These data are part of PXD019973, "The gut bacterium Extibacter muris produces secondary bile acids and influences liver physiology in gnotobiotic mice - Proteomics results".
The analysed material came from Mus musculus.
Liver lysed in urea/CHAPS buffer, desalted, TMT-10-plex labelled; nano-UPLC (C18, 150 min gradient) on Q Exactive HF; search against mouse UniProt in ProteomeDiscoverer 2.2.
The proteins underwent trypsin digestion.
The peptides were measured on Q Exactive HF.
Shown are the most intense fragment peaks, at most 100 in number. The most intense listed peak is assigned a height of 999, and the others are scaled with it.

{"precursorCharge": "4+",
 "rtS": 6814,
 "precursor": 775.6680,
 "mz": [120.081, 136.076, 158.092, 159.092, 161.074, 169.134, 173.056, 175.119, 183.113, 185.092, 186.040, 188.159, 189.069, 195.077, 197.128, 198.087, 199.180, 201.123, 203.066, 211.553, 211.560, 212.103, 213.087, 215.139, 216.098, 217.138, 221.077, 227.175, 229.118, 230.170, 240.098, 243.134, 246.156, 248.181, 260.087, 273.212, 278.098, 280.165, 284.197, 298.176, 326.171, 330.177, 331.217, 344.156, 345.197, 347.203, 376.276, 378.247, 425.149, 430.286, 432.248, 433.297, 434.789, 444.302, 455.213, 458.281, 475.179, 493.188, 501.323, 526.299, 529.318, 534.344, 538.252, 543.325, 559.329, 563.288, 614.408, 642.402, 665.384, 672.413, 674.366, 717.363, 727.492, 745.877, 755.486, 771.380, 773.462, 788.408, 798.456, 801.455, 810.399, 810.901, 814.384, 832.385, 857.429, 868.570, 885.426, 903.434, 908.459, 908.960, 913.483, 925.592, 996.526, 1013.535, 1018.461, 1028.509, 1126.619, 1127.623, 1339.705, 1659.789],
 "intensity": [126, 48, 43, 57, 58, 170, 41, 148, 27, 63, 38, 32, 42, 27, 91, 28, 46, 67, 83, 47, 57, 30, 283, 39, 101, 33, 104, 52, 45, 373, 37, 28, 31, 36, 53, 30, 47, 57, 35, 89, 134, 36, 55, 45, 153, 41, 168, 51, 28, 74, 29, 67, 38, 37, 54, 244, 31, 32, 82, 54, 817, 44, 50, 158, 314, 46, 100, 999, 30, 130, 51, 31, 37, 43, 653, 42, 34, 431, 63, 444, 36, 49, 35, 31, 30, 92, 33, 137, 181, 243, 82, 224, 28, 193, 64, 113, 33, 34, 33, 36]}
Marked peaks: 642.40 -> b4, 529.32 -> b3, 755.49 -> b5, 788.41 -> y7, 230.17 -> cleaved tag, 213.09 -> internal DP, 458.28 -> b2, 908.96 -> y14++ isotope, 925.59 -> b7, 908.46 -> y14++, 169.13 -> internal PV-CO, 543.33 -> y5, 345.20 -> b1, 175.12 -> y1, 903.43 -> y8, 326.17 -> internal LDP, 614.41 -> a4, 868.57 -> b6, 197.13 -> internal PV, 298.18 -> internal PVT, 913.48 -> internal PVEK(tmt)DD, 501.32 -> a3, 430.29 -> a2, 201.12 -> internal VT, 1018.46 -> y9, 185.09 -> internal DP-CO, 798.46 -> internal PVEK(tmt)D, 161.07 -> internal GM-CO, 280.17 -> internal PVT-H2O, 526.30 -> y5-NH3, 227.18 -> internal IL, 674.37 -> y6, 810.90 -> y12++ isotope, 199.18 -> internal IL-CO, 229.12 -> internal LD, 745.88 -> y11++, 158.09 -> y1-NH3, 189.07 -> internal GM, 771.38 -> y7-NH3, 347.20 -> y3, 727.49 -> a5, 330.18 -> y3-NH3, 810.40 -> y12++, 284.20 -> internal LLG, 885.43 -> y8-H2O, 246.16 -> y2, 717.36 -> internal EK(tmt)DD, 183.11 -> internal VT-H2O
Putative peptide: (tmt)-DLAILLGMLDPVEK(tmt)DDN(deam)NMPVTAR
Reliability: 0.99
Alternative assignments: none
PTMs: a TMT 6/10/11-plex tag on the N-terminus, a TMT 6/10/11-plex tag on K14 and deamidation on N17 | Mass error: +1.0 ppm | From protein: Peroxiredoxin-6 (Prdx6, O08709) | Location: 109-132 | Measured neutral mass: 3098.643 Da | Residues the ladder does not order: M8-D10, P11-V12, K14-D15, P20-V21